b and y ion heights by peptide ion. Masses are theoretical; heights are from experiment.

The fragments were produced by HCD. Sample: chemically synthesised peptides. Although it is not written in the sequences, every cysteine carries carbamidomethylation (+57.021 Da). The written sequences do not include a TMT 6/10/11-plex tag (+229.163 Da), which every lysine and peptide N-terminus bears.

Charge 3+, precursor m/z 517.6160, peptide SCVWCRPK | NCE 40
237.17 110 y2++
317.20 140 b1
376.28 370 y1
395.23 40 y4++
473.33 999 y2
477.23 450 b2
488.27 60 y5++
537.81 50 y6++
539.76 120 b6++
576.30 539 b3
588.29 10 b7++
617.82 90 y7++
629.43 10 y3
762.38 200 b4
789.46 50 y4
922.41 70 b5
975.54 70 y5
1074.61 20 y6
1078.51 30 b6
1175.57 10 b7

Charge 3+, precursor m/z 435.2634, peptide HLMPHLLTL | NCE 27
132.10 150 y1
184.12 10 b1++
233.15 200 y2
240.66 40 b2++
306.18 30 b3++
354.71 30 b4++
367.23 120 b1
423.24 999 b5++
479.78 519 b6++
536.32 160 b7++
586.84 60 b8++
611.35 190 b3
693.43 40 y6
708.41 10 b4
845.47 30 b5

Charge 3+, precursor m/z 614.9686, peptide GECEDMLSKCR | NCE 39
175.12 240 y1
287.19 50 b1
335.15 50 y2
346.71 20 y3++
390.22 60 y4++
416.23 150 b2
446.77 50 y5++
512.29 999 y6++
569.80 110 y7++
576.26 110 b3
634.32 20 y8++
692.41 20 y3
705.31 100 b4
714.34 60 y9++
754.88 40 b9++
778.86 30 y10++
820.33 609 b5
834.89 130 b10++
892.52 30 y5
951.37 100 b6
1023.56 20 y6
1064.46 20 b7
1138.59 20 y7
1151.49 10 b8

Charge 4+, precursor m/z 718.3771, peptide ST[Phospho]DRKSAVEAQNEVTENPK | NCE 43
237.17 130 y2++
317.20 50 b1
376.28 430 y1
385.18 10 b4++
461.92 10 b8+++
473.33 999 y2
498.22 10 b2
504.93 60 b9+++
528.61 40 b10+++
571.30 100 b11+++
587.37 120 y3
609.31 70 b12+++
613.24 30 b3
642.84 20 b7++
652.33 30 b13+++
692.37 20 b8++
716.41 90 y4
756.89 30 b9++
792.41 30 b10++
817.46 120 y5
829.43 20 y13++
856.44 50 b11++
913.46 20 b12++
916.53 30 y6

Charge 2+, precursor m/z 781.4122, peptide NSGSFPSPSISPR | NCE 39
175.12 190 y1
272.17 340 y2
344.21 529 b1
359.20 210 y3
431.25 230 b2
472.29 50 y4
488.27 210 b3
559.32 30 y5
575.30 669 b4
656.37 260 y6
722.37 999 b5
743.40 60 y7
819.42 60 b6
840.46 689 y8
906.45 480 b7
987.53 160 y9
1074.56 100 y10
1090.54 220 b9
1131.58 230 y11
1203.62 90 b10
1218.61 340 y12
1290.65 80 b11

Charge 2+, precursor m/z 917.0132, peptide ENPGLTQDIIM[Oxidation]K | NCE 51
359.21 999 b1
376.28 250 y1
473.26 799 b2
570.31 170 b3
627.33 400 b4
740.41 110 b5
841.46 30 b6
969.52 10 b7
1084.55 60 b8

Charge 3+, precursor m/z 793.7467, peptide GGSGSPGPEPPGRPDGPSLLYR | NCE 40
175.12 490 y1
287.19 80 b1
338.18 90 y2
344.21 80 b2
431.25 100 b3
451.27 60 y3
488.27 260 b4
564.35 40 y4
575.30 689 b5
651.38 20 y5
664.36 40 y12++
681.85 30 b13++
712.89 340 y13++
729.37 420 b7
730.38 130 b14++
748.44 60 y6
787.89 200 b15++
805.46 999 y7
816.40 40 b16++
902.97 40 y17++
908.44 30 b18++
920.48 40 y8
955.47 330 b9
964.99 20 b19++
1017.54 270 y9

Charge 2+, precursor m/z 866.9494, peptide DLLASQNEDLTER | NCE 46
175.12 410 y1
304.16 70 y2
345.20 999 b1
405.21 40 y3
458.28 440 b2
518.29 240 y4
571.37 340 b3
633.32 50 y5
642.40 200 b4
729.43 60 b5
762.36 10 y6
857.49 20 b6
876.41 10 y7
1091.50 10 y9
1162.53 10 y10
1388.70 10 y12

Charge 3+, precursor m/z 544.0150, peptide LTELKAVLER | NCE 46
175.12 999 y1
304.16 70 y2
343.25 270 b1
417.25 80 y3
444.30 140 b2
472.81 20 y6++
516.31 90 y4
522.35 629 b5++
529.35 80 y7++
557.87 539 b6++
573.34 440 b3
587.35 160 y5
607.40 160 b7++
644.40 100 y9++
663.94 40 b8++
686.43 170 b4
944.61 30 y6
1057.69 50 y7
1186.74 20 y8
1287.78 30 y9

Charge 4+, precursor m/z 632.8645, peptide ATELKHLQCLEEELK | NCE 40
245.18 10 y2++
301.21 40 b1
376.28 500 y1
380.24 330 b6+++
402.26 20 b2
417.93 140 b7+++
460.62 300 b8+++
489.36 310 y2
501.32 999 b5++
513.96 120 b9+++
531.30 110 b3
551.66 20 b10+++
569.85 749 b6++
594.67 40 b11+++
618.40 210 y3
626.39 230 b7++
644.38 40 b4
690.42 160 b8++
747.45 240 y4
770.44 110 b9++
826.98 20 b10++
876.49 200 y5
891.50 40 b11++
956.02 20 b12++
989.57 60 y6
1001.64 20 b5
1149.60 40 y7

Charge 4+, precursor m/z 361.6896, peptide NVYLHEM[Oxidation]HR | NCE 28
175.12 130 y1
242.44 10 y5+++
312.18 50 y2
334.49 30 y7+++
344.21 999 b1
363.16 849 y5++
419.70 589 y6++
443.28 749 b2
459.21 60 y3
501.23 260 y7++
588.26 220 y4
606.34 80 b3
719.43 10 b4
725.31 70 y5

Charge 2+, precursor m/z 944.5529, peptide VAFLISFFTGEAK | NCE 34
329.24 350 b1
376.28 999 y1
400.28 230 b2
447.31 230 y2
547.34 440 b3
633.38 480 y4
660.43 470 b4
734.42 200 y5
773.51 260 b5
860.54 120 b6
881.49 210 y6
1007.61 40 b7
1028.56 120 y7
1115.59 290 y8
1154.68 70 b8
1228.68 190 y9
1255.73 50 b9
1341.76 90 y10
1441.79 40 b11
1488.83 60 y11
1559.87 80 y12

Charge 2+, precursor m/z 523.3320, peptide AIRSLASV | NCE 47
118.09 500 y1
205.12 777 y2
301.21 999 b1
329.22 333 b4++
385.76 194 b5++
414.29 888 b2
421.28 194 b6++
464.79 250 b7++
570.39 83 b3
632.37 83 y6
657.42 139 b4
745.46 111 y7